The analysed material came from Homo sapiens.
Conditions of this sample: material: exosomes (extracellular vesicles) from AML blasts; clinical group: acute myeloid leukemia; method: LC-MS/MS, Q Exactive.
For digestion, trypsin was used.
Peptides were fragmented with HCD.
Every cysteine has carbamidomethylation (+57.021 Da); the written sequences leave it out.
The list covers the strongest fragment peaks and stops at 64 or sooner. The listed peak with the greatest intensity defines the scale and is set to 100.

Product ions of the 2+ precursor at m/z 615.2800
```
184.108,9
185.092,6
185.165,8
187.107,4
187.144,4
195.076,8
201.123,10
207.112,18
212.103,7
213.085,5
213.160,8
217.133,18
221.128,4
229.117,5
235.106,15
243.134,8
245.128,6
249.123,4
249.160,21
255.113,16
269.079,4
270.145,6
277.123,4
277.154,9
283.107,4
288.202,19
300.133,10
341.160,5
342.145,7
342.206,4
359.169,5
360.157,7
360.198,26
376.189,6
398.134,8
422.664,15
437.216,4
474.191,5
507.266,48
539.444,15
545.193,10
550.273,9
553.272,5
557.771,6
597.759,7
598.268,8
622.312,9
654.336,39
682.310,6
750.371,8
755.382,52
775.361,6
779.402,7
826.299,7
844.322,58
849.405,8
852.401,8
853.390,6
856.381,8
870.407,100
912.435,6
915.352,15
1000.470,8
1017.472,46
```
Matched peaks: 360.198 is y3 +GQR; 507.266 is y4 +F; 654.336 is y5 +F; 755.382 is y6 +T; 870.407 is y7 +D; 1017.472 is y8 +F; 557.771 is y9(2+) +P; 212.103 is b2 +NP; 359.169 is b3 +F; 474.191 is b4 +D; 852.401 is y7-H2O; 853.390 is y7-NH3; 1000.470 is y8-NH3; 195.076 is b2-NH3; 341.160 is b3-H2O; 342.145 is b3-NH3; 184.108 is a2; 217.133 is internal-PF-CO; 221.128 is internal-TF-CO; 245.128 is internal-PF; 249.123 is internal-TF; 360.157 is internal-PFD
Sequence: NPFDTFFGQR as its M+1 isotope
Est. probability: 50%
Other contenders: N(deam)PFDTFFGQR (confidence 35%)
Protein: DnaJ homolog subfamily B member 1 (DNAJB1, P25685); Neutral mass: 1228.545 Da (M+1 peak)